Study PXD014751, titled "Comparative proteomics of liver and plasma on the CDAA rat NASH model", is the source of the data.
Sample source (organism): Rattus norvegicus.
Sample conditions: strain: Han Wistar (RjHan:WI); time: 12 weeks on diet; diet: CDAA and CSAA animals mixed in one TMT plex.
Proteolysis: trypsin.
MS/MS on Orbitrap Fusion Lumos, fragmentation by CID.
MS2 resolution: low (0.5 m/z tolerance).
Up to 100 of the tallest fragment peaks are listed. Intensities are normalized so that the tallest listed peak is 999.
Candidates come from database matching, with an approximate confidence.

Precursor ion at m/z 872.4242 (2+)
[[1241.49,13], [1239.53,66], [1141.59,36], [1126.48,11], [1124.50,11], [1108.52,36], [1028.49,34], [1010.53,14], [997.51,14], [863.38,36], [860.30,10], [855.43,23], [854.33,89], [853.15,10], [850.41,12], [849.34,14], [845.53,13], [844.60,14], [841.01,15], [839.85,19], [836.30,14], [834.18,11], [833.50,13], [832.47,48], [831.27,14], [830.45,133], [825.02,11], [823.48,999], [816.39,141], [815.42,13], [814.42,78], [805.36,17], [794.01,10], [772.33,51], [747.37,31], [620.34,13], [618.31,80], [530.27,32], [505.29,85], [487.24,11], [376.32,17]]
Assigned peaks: 823.48 prec-H3PO4++, 816.39 b_6-H3PO4+, 830.45 y_5+, 505.29 y_2+, 618.31 b_4+, 1239.53 b_9+, 1141.59 b_9-H3PO4+, 863.38 prec-H2O++, 1108.52 y_7-H2O+, 1028.49 y_7-H3PO4+, 747.37 b_5+, 831.27 y_5+ 13C, 620.34 y_3+, 1124.50 b_8+
Putative peptide: [TMT6plex]-SSVDES[Phospho]PLDEK[TMT6plex]
Confidence in the match: 99%
Mods: a TMT 6/10/11-plex tag on the N-terminus, phosphorylation on S6 and a TMT 6/10/11-plex tag on K11; Molecular formula: C65[13C]8H121N14[15N]2O30P; Theoretical neutral mass: 1742.8381 Da; Mass error: -2.4 ppm; Share of listed intensity explained: 74%; Bonds covered: 5 of 10; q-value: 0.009; Observed mass: 1742.834 Da